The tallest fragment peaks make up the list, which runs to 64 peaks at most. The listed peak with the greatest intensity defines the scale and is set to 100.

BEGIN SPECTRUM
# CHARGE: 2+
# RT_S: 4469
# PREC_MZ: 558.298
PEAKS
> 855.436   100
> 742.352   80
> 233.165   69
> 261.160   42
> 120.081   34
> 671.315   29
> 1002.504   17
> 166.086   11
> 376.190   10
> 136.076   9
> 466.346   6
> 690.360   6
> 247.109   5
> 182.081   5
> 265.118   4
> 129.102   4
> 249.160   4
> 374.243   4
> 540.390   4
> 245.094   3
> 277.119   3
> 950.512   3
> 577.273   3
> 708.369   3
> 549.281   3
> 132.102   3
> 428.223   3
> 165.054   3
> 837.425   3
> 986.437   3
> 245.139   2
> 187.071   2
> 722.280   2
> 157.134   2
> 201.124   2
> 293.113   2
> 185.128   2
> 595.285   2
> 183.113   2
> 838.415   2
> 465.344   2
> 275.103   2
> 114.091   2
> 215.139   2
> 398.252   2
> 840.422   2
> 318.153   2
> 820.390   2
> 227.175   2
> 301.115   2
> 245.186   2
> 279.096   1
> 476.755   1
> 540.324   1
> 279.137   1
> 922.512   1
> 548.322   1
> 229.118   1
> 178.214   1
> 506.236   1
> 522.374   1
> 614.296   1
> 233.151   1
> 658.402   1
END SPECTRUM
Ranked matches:
- LFIAGRYEF - confident
Intensity explained: 80%; Backbone bonds with an ion: 7 of 8; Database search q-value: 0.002; Protein: Glycogen [starch] synthase, liver (GYS2, P54840); Position in protein: 326-334; Order not fixed by the main ion series: Y7-E8
Fragment assignments:
166.086 y1
614.296 y4
671.315 y5
742.352 y6
855.436 y7
428.223 y7²⁺
1002.504 y8
261.160 b2
374.243 b3
658.402 b6
950.512 b8
277.119 y2-H2O
837.425 y7-H2O
838.415 y7-NH3
233.165 a2
922.512 a8
157.134 internal-IA-CO
185.128 internal-IA
265.118 internal-YE-CO
275.103 internal-YE-H2O
293.113 internal-YE
398.252 internal-IAGR
506.236 internal-GRYE
120.081 immonium F
136.076 immonium Y

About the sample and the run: Sample source (organism): Homo sapiens. The sample: extract: HLA-I bound peptides (immunoprecipitation). Prep note: protease digestion skipped. Spectra from Orbitrap Fusion Lumos, fragmentation method HCD.